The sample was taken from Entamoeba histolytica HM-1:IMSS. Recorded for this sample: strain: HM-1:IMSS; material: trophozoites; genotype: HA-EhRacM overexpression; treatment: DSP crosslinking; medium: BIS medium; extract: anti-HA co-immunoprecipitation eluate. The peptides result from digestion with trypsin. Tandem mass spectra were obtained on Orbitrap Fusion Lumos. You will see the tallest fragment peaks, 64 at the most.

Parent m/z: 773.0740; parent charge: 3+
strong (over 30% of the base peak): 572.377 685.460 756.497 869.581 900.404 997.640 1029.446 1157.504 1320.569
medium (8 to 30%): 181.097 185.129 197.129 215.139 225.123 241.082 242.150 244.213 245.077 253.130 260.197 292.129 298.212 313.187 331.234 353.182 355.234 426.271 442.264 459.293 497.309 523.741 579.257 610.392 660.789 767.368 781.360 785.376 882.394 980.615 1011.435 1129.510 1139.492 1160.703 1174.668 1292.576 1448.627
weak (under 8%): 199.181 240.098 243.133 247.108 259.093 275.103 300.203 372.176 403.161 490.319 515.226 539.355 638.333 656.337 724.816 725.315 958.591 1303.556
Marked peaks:
y2 +IK: 260.197
y3 +A: 331.234
y4 +Q: 459.293
y5 +L: 572.377
y6 +I: 685.460
y7 +A: 756.497
y8 +L: 869.581
y9 +Q: 997.640
y10 +Y: 1160.703
b2 +EL: 243.133
b5 +QRE: 656.337
b6 +E: 785.376
b7 +D: 900.404
b8 +E: 1029.446
b8 2+: 515.226
b9 +Q: 1157.504
b9 2+: 579.257
b10 +Y: 1320.569
b10 2+: 660.789
b11 +Q: 1448.627
b11 2+: 724.816
b12 2+ +L: 781.360
y4-NH3: 442.264
y9-NH3: 980.615
b2-H2O: 225.123
b3-H2O: 353.182
b6-H2O: 767.368
b7-H2O: 882.394
b8-H2O: 1011.435
b9-H2O: 1139.492
a2: 215.139
a9: 1129.510
a10: 1292.576
internal LA: 185.129
internal EE-H2O: 241.082
internal LQ: 242.150
internal ED: 245.077
internal EE: 259.093
internal QY: 292.129
internal LAI: 298.212
internal QLA: 313.187
internal ILQ: 355.234
internal QLAI: 426.271
b11 2+ iso1: 725.315
Peptide: ELQREEDEQYQLAILQAIK (prob. 99%)
Mods: none | Chemical formula: C101H165N27O35 | Monoisotopic mass: 2316.1961 Da | Precursor mass error: +1.7 ppm | Cleavages seen: 14 of 18 | Protein: Coatomer subunit beta (EHI_027720, A0A8U0WPC9) | Residues: 353-371 | Taxon: Entamoeba histolytica | Observed mass: 2316.200 Da | Stretches of unproven order: E1-L2, Q3-E5, I18-K19